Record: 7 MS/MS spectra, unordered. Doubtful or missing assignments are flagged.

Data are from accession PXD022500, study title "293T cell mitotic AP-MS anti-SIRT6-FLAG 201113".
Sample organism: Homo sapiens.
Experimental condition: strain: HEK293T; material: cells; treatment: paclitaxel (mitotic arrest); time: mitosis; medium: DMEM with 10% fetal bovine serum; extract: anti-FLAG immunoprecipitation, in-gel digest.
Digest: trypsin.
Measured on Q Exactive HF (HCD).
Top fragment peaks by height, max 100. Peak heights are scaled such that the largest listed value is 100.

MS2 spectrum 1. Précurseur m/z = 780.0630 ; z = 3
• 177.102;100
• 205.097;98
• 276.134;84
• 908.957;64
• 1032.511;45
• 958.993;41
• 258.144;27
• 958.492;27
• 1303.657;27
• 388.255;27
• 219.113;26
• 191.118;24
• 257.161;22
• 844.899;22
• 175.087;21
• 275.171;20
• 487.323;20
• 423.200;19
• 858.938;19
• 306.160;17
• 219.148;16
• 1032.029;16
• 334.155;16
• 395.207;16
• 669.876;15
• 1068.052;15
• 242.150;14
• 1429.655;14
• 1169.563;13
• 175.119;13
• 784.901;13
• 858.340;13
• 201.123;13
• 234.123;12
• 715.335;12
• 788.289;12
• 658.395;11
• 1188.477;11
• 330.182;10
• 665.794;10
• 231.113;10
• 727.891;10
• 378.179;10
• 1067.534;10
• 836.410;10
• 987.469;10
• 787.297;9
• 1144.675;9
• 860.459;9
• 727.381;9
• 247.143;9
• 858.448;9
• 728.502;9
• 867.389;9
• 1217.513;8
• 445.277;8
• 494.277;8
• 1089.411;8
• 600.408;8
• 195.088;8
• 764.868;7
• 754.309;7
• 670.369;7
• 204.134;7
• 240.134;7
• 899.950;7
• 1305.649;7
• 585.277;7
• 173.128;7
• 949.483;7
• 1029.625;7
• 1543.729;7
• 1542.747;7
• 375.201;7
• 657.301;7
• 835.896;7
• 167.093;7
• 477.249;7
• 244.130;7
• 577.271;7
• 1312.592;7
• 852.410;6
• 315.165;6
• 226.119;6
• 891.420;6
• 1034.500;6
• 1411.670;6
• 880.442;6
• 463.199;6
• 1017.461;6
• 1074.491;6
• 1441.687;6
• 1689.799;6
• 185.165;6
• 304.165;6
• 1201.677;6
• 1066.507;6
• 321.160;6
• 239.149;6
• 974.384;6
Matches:
- GFAFVTFDDHD[Carbamidomethyl]SVDKIVIQK - toss-up
- GFAFVTFDDH[Carbamidomethyl]DSVDKIVIQK - long shot
Peak assignments, assuming the first: 173.13 int. VT-CO, 177.10 a2, 191.12 int. FA-CO, 201.12 int. VT, 205.10 b2, 219.11 int. FA, 219.15 int. FV-CO, 242.15 int. IQ, 244.13 int. DK, 247.14 int. FV, 257.16 y2-H2O, 258.14 y2-NH3, 275.17 y2, 276.13 b3, 388.26 y3, 395.21 a4, 423.20 b4, 487.32 y4, 600.41 y5, 669.88 y11²⁺, 727.38 y12²⁺, 728.50 y6, 784.90 y13²⁺, 899.95 y15-H2O²⁺, 908.96 y15²⁺, 949.48 y16-H2O²⁺, 958.49 y16²⁺, 958.99 y16²⁺ M+1, 1029.63 y9, 1032.03 y17²⁺, 1032.51 b18²⁺, 1067.53 y18²⁺, 1201.68 y10

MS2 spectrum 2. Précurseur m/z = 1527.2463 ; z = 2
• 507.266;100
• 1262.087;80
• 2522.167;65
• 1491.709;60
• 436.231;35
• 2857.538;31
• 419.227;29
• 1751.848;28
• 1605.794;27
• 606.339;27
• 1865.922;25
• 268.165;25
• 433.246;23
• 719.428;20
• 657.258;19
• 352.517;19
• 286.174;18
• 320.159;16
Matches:
- ITAFVPNDGC[Carbamidomethyl]LNFIEEND[Carbamidomethyl]EVLVAGFGR - long shot
- ITAFVPNDGC[Carbamidomethyl]LNFIEENDE[Carbamidomethyl]VLVAGFGR - long shot
- ITAFVPNDGC[Carbamidomethyl]LNFIE[Carbamidomethyl]ENDEVLVAGFGR - long shot
- ITAFVPNDGC[Carbamidomethyl]LNFIEE[Carbamidomethyl]NDEVLVAGFGR - long shot
Peak assignments, assuming the first: 268.17 b3-H2O, 286.17 b3, 320.16 int. TAF, 419.23 int. TAFV, 433.25 b4, 436.23 y4, 507.27 y5, 606.34 y6, 719.43 y7, 1491.71 y13, 1751.85 y15, 1865.92 y16, 2522.17 y22

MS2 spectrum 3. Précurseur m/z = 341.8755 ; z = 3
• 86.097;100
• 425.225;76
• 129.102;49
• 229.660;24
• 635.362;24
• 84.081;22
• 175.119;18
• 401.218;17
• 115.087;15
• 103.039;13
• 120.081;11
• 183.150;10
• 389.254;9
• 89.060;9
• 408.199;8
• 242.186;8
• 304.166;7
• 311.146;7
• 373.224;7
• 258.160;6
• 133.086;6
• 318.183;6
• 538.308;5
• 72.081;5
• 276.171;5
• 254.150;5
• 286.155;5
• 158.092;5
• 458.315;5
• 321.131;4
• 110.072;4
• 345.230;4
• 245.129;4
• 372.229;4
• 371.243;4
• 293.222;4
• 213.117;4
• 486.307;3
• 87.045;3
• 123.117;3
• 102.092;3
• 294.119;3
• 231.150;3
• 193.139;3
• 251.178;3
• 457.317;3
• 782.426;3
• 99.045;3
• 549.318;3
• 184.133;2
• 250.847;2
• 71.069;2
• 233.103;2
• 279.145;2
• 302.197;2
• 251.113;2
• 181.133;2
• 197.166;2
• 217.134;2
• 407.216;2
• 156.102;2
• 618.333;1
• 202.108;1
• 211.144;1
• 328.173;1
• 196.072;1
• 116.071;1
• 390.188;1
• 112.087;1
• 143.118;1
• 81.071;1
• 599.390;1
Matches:
- IKFPLPH[Oxidation]R - likely
Peak assignments: 84.08 Imm-K-NH3, 86.10 Imm-L/I, 110.07 Imm-H, 112.09 Imm-R-NH3, 120.08 Imm-F, 158.09 y1-NH3, 175.12 y1, 183.15 int. PL-CO, 211.14 int. PL, 213.12 y3²⁺, 217.13 int. FP-CO, 242.19 b2, 245.13 int. FP, 251.11 int. PH[Oxidation], 276.17 int. KF, 311.15 y2-NH3, 318.18 y5²⁺, 328.17 y2, 371.24 b3-H2O, 372.23 b3-NH3, 373.22 int. KFP, 389.25 b3, 407.22 y3-H2O, 408.20 y3-NH3, 425.23 y3, 458.32 a4, 486.31 b4, 538.31 y4, 599.39 b5, 618.33 y5-NH3, 635.36 y5, 782.43 y6

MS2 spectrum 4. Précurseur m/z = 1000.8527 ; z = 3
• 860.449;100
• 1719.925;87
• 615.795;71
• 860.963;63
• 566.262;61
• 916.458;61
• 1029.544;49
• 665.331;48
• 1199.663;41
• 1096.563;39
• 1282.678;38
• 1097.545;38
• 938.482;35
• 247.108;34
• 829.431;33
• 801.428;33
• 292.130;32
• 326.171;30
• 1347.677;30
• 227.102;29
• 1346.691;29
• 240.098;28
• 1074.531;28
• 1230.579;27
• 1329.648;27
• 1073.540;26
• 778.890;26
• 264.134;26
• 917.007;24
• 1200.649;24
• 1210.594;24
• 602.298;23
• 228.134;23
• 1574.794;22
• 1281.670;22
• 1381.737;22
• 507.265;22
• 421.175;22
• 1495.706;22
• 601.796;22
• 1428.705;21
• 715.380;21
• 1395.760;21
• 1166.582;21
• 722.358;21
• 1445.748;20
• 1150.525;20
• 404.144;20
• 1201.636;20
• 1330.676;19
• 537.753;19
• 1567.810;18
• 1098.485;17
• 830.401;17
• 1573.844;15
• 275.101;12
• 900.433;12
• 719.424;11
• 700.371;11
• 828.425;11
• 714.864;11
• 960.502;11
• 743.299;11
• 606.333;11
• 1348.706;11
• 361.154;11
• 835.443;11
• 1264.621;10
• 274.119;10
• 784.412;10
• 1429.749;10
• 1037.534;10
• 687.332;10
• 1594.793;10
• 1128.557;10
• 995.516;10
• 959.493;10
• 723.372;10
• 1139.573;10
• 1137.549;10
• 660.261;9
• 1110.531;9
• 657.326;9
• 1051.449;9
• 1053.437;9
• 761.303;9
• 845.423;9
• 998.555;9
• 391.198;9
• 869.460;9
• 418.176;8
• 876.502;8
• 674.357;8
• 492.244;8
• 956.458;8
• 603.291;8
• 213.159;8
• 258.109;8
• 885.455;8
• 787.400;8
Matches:
- QYEQQTYQVIPEVIK[Carbamidomethyl]NFIQYFHK - toss-up
Peak assignments: 264.13 a2, 274.12 b2-H2O, 275.10 b2-NH3, 292.13 b2, 326.17 int. PEV, 391.20 int. YQV, 404.14 b3-NH3, 421.18 b3, 492.24 int. TYQV, 660.26 b5-NH3, 722.36 y5, 761.30 b6-NH3, 835.44 y6, 860.45 y13²⁺, 917.01 y14²⁺, 1051.45 b8-H2O, 1074.53 b17-H2O²⁺, 1096.56 y8, 1150.53 b9-H2O, 1281.67 y9, 1346.69 y21-NH3²⁺, 1719.93 y13

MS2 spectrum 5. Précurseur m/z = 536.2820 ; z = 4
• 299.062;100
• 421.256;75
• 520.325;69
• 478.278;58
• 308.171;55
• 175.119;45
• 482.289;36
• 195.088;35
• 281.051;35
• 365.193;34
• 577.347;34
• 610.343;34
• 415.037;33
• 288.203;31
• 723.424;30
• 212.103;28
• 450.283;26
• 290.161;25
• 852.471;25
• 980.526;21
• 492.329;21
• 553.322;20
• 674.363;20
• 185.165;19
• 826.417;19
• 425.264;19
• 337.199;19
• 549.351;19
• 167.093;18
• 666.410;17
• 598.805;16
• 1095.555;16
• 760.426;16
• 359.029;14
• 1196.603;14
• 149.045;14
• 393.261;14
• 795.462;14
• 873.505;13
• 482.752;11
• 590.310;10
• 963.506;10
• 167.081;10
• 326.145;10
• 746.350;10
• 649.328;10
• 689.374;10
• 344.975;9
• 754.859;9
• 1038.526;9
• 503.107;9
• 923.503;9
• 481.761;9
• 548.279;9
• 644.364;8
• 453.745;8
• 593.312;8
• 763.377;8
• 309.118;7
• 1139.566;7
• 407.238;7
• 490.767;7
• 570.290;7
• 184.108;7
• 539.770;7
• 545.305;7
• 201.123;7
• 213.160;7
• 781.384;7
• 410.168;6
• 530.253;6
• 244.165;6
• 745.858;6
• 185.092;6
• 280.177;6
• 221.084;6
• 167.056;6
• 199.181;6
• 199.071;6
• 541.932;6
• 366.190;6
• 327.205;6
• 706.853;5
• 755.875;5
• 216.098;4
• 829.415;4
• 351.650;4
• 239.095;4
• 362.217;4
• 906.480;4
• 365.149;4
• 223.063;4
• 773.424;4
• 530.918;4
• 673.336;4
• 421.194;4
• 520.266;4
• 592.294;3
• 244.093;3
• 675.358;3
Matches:
- HGLLVPNNTTDQELQH[Carbamidomethyl]IR - likely
Peak assignments: 167.09 a2, 175.12 y1, 184.11 int. PN-CO, 185.17 int. LV-CO, 195.09 b2, 212.10 int. PN, 213.16 int. LV, 216.10 int. NT, 244.09 int. DQ, 280.18 a3, 288.20 y2, 290.16 b3-H2O, 308.17 b3, 326.15 int. PNN, 362.22 y5²⁺, 393.26 a4, 421.26 b4, 481.76 y7-H2O²⁺, 482.29 y3, 490.77 y7²⁺, 492.33 a5, 520.33 b5, 539.77 y8-NH3²⁺, 548.28 y8²⁺, 593.31 y4-NH3, 598.81 y9²⁺, 610.34 y4, 649.33 y10²⁺, 723.42 y5, 754.86 y12-NH3²⁺, 763.38 y12²⁺, 852.47 y6, 963.51 y7-NH3, 980.53 y7, 1095.56 y8, 1196.60 y9

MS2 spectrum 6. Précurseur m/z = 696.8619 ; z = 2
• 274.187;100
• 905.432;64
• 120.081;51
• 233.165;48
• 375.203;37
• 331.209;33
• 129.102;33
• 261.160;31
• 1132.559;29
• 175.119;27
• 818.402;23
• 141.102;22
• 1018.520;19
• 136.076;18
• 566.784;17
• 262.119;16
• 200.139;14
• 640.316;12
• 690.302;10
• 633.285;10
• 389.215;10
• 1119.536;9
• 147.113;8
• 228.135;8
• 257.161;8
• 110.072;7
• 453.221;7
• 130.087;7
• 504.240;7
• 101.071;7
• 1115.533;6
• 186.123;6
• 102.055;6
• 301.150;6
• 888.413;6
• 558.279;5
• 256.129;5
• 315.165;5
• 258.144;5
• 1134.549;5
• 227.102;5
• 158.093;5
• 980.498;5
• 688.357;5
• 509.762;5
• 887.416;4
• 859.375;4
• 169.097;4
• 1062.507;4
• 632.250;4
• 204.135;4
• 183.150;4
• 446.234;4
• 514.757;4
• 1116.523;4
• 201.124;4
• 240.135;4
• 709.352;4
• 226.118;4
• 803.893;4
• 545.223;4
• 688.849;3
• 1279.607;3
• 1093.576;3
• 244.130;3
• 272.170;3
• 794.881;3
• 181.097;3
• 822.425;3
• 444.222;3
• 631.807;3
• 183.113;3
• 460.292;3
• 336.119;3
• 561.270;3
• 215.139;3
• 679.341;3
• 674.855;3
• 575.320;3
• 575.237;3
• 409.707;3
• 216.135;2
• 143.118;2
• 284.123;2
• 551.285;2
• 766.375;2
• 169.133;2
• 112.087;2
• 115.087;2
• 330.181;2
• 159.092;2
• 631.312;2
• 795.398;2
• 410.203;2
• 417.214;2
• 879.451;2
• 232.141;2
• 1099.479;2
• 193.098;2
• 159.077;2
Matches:
- LFNLSK[Carbamidomethyl]EDDVR - toss-up
- LFNLSKE[Carbamidomethyl]DDVR - long shot
Peak assignments, assuming the first: 102.06 Imm-E, 112.09 Imm-R-NH3, 120.08 Imm-F, 158.09 y1-NH3, 175.12 y1, 183.11 int. LS-H2O, 200.14 int. NL-CO, 201.12 int. LS, 228.14 int. NL, 233.17 a2, 257.16 y2-NH3, 261.16 b2, 262.12 int. FN, 274.19 y2, 315.17 int. K[Carbamidomethyl]E, 375.20 b3, 389.22 y3, 409.71 y6²⁺, 453.22 y7²⁺, 504.24 y4, 509.76 y8²⁺, 545.22 int. K[Carbamidomethyl]EDD, 566.78 y9²⁺, 575.32 b5, 631.31 y10-H2O²⁺, 631.81 y10-NH3²⁺, 633.29 y5, 640.32 y10²⁺, 818.40 y6, 887.42 y7-H2O, 888.41 y7-NH3, 905.43 y7, 1018.52 y8, 1115.53 y9-NH3, 1119.54 b9, 1132.56 y9

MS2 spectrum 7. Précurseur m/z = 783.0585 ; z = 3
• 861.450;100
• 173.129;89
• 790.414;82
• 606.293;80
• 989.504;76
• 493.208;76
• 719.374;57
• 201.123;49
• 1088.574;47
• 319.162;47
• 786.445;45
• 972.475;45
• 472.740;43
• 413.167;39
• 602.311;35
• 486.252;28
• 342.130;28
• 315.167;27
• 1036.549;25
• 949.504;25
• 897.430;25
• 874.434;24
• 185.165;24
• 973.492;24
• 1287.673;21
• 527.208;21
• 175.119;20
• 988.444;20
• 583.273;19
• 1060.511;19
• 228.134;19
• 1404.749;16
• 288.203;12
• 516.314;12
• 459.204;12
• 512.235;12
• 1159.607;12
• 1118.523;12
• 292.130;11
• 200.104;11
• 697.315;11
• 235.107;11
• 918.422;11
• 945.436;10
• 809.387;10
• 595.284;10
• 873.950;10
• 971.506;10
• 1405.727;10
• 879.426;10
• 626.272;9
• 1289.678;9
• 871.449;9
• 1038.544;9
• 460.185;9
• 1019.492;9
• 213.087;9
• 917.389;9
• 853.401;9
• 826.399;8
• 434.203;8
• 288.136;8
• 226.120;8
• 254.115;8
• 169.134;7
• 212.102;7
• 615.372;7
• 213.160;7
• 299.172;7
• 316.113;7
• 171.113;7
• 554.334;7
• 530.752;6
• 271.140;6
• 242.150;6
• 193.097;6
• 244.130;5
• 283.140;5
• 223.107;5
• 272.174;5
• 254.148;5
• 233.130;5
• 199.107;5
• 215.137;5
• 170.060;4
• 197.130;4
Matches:
- SINPDEAVAYGAAVQAAVLM[Carbamidomethyl]GDK - likely
Peak assignments: 171.11 int. AV, 173.13 a2, 185.17 int. VL-CO, 200.10 int. QA, 201.12 b2, 212.10 int. NP, 213.09 int. PD, 213.16 int. VL, 228.13 int. IN, 235.11 int. AY, 242.15 int. AVA, 244.13 y2-H2O, 254.12 y4²⁺, 271.14 int. QAA, 292.13 int. AYG, 299.17 int. AVQ, 315.17 b3, 316.11 int. DEA, 319.16 y3, 342.13 int. PDE, 413.17 int. PDEA, 486.25 y9-H2O²⁺, 512.24 int. PDEAV, 583.27 int. PDEAVA, 719.37 y6, 790.41 y7, 826.40 b8, 861.45 y8, 879.43 b9-H2O, 897.43 b9, 971.51 y9-H2O, 972.48 y9-NH3, 989.50 y9, 1088.57 y10, 1159.61 y11, 1287.67 y13